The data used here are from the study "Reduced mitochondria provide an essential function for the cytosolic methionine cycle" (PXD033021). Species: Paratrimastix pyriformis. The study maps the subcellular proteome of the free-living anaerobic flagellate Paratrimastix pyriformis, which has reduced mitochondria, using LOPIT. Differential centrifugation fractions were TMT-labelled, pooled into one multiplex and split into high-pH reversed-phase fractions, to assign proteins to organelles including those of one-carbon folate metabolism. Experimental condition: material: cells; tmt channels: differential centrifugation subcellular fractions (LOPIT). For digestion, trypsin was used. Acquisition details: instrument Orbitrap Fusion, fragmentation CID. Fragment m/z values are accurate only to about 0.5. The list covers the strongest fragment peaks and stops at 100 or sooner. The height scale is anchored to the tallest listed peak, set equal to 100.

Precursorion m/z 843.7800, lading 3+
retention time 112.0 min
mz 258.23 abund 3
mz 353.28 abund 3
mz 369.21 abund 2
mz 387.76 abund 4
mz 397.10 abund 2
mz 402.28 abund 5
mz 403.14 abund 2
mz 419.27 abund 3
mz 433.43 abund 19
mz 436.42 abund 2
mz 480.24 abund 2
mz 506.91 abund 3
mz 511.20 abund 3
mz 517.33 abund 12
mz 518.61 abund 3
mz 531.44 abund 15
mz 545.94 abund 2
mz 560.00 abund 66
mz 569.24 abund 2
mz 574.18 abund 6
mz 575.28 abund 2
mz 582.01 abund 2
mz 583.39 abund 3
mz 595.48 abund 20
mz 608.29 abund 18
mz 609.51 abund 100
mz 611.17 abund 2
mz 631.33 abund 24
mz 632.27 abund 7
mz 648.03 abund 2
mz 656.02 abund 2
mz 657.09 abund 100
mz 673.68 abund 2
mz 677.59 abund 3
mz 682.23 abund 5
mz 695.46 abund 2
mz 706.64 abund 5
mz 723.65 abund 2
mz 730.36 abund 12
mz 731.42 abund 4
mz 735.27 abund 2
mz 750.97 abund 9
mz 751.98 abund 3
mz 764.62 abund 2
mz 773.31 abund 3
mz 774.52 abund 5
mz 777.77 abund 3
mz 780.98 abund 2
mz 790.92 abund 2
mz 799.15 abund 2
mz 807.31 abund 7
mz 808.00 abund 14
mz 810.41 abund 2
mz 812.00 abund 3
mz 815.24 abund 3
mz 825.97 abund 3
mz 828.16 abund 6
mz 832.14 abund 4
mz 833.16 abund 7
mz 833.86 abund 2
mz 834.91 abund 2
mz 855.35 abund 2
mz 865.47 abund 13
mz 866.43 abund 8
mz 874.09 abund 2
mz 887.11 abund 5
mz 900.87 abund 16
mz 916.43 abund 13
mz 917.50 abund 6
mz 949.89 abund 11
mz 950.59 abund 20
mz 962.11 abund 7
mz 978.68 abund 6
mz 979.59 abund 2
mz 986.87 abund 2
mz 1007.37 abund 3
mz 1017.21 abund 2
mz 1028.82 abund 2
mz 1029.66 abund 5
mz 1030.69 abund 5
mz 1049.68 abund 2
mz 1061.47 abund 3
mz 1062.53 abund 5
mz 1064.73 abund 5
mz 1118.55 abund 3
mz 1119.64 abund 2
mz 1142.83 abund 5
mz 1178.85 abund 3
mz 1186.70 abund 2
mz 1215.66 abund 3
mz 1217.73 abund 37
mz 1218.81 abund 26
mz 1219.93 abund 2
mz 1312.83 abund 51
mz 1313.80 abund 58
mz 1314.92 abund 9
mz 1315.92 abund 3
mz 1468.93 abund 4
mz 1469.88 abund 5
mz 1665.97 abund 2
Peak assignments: 353.28: b(4)^2, 402.28: y(4), 403.14: y(4) iso1, 433.43: b(5)^2, 517.33: y(5), 531.44: b(7)^2, 560.00: b(8)^2, 574.18: y(6), 575.28: y(6) iso1, 608.29: b(3) or y(12)^2, 609.51: b(9)^2, 631.33: y(7), 632.27: y(7) iso1, 657.09: y(13)^2, 706.64: y(14)^2, 730.36: y(8), 731.42: y(8) iso1, 750.97: b(12)^2, 833.16: y(17)^2, 865.47: b(5), 866.43: b(5) iso1, 900.87: b(14)^2, 916.43: y(9), 917.50: y(9) iso1, 949.89: b(15)^2, 978.68: b(16)^2, 1029.66: y(10), 1061.47: b(7), 1064.73: b(18)^2, 1118.55: b(8), 1119.64: b(8) iso1, 1142.83: b(20)^2, 1215.66: y(12), 1217.73: b(9), 1218.81: b(9) iso1, 1312.83: y(13), 1468.93: y(15)
Match: (tmt)-HLQPC(cam)PVGVPGELWVGGDGVAR
P(correct): 99%
Other candidates: none in contention
Chemical formula: C110[13C]4H178N31[15N]O31S | Mass error: +0.8 ppm | Matched intensity: 68% | Source protein: Linear gramicidin synthase subunit C (PAPYR_2616, A0ABQ8UQN4) | Protein positions: 9516-9537 | Taxon: Paratrimastix pyriformis | Observed mass: 2528.318 Da | Stretches of unproven order: H1-P4, P6-V7, G11-E12, G19-V20, A21-R22